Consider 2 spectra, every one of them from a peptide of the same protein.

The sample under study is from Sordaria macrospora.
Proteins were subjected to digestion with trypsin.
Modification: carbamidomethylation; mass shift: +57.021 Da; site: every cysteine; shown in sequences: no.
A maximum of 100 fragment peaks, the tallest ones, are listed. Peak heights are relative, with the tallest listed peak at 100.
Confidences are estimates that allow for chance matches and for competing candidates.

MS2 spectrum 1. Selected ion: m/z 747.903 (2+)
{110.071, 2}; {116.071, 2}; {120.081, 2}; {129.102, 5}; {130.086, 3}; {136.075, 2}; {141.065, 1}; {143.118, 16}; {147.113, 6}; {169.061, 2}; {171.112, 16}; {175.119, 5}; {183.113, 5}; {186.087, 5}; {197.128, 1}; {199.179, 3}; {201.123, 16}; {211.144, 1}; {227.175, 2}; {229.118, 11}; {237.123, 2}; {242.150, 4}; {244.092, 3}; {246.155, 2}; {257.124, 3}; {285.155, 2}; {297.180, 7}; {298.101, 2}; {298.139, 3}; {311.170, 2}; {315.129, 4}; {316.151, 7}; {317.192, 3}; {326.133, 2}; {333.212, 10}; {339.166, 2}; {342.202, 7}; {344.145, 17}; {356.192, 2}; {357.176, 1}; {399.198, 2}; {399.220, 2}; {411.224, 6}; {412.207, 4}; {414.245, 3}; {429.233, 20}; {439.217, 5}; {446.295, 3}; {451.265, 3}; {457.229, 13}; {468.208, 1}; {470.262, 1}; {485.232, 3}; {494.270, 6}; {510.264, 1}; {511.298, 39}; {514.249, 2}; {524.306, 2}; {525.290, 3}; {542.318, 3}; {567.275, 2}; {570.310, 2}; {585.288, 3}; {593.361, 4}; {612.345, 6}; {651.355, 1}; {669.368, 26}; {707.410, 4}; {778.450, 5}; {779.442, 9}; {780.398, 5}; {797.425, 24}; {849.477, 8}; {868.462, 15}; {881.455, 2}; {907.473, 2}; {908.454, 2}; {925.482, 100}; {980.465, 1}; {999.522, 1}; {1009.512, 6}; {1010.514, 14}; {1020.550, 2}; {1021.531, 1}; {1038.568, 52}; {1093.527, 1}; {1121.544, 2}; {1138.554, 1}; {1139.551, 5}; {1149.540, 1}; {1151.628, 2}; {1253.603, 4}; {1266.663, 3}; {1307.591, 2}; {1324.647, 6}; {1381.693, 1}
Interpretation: IDN(+0.98)LIGAQGTPPAAR
Reliability: 0.99
Marked peaks: 143.118: IG-CO internal | 171.112: IG internal | 175.119: y1 | 186.087: QG internal | 199.179: LI-CO internal | 201.123: a2 | 227.175: LI internal | 229.118: b2 | 242.150: IGA internal | 246.155: y2 | 257.124: GAQ internal | 316.151: a3 | 317.192: y3 | 326.133: b3-H2O | 342.202: N(+0.98)LI internal | 344.145: b3 | 399.220: y8 2+ | 414.245: y4 | 429.233: a4 | 439.217: b4-H2O | 457.229: b4 | 494.270: y5-NH3 | 511.298: y5 | 542.318: a5 | 570.310: b5 | 612.345: y6 | 651.355: y7-H2O | 669.368: y7 | 780.398: y8-NH3 | 797.425: y8 | 868.462: y9 | 907.473: y10-H2O | 908.454: y10-NH3 | 925.482: y10 | 1020.550: y11-H2O | 1021.531: y11-NH3 | 1038.568: y11 | 1381.693: y14

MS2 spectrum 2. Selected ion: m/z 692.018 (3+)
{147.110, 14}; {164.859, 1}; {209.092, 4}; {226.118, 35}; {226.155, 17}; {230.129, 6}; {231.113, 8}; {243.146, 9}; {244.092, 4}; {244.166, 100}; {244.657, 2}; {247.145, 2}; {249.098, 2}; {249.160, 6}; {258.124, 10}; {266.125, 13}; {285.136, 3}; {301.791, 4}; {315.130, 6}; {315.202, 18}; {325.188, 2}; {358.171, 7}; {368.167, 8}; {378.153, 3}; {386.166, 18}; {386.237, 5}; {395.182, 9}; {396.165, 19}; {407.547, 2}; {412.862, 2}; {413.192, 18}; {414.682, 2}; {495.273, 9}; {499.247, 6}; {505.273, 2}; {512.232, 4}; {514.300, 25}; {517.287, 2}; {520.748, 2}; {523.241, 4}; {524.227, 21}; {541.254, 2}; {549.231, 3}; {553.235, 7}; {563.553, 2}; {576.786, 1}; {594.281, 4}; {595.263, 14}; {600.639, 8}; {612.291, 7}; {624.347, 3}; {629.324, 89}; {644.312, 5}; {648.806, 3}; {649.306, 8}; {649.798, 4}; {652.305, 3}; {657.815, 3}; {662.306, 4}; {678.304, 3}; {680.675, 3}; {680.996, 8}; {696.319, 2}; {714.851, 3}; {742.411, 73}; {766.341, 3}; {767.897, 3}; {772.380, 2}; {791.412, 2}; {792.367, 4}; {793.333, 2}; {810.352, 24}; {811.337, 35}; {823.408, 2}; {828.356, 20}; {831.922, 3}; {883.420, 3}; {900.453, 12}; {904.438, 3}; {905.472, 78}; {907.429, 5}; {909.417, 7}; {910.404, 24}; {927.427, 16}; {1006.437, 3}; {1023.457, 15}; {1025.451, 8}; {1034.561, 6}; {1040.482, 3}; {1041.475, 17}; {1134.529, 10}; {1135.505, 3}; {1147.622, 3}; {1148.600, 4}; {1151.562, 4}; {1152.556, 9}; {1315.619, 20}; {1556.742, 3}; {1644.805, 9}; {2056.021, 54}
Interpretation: QFHQATDVNKYIN(+0.98)GAAAPK
Reliability: 0.99
Marked peaks: 226.155: y2-H2O | 243.146: NK internal | 244.092: N(+0.98)GA internal | 244.166: y2 | 258.124: b2-H2O | 266.125: HQ internal | 285.136: FH internal | 315.130: N(+0.98)GAA internal | 315.202: y3 | 386.237: y4 | 395.182: b3-H2O | 396.165: b3-NH3 | 413.192: b3 | 414.682: b7 2+ | 505.273: VNKY internal | 512.232: b9-H2O 2+ | 514.300: y6 | 517.287: y10 2+ | 523.241: b4-H2O | 524.227: b4-NH3 | 541.254: b4 | 576.786: b10-NH3 2+ | 594.281: b5-H2O | 595.263: b5-NH3 | 612.291: b5 | 629.324: y7 | 657.815: b11-H2O 2+ | 696.319: b6-NH3 | 714.851: b12-NH3 2+ | 742.411: y8 | 810.352: b7-H2O | 811.337: b7-NH3 | 828.356: b7 | 905.472: y9 | 907.429: b17-NH3 2+ | 909.417: b8-H2O | 910.404: b8-NH3 | 927.427: b8 | 1023.457: b9-H2O | 1041.475: b9 | 1147.622: y11 | 1151.562: b10-H2O | 1152.556: b10-NH3 | 1315.619: b11-NH3 | 1644.805: y16-NH3

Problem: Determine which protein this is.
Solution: Nucleoporin POM33 (SMACR_00774, A0A8S8ZVA8).

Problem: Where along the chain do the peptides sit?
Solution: IDNLIGAQGTPPAAR (239-253), QFHQATDVNKYINGAAAPK (265-283).

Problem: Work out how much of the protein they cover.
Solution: 34 of 286 residues covered (12%).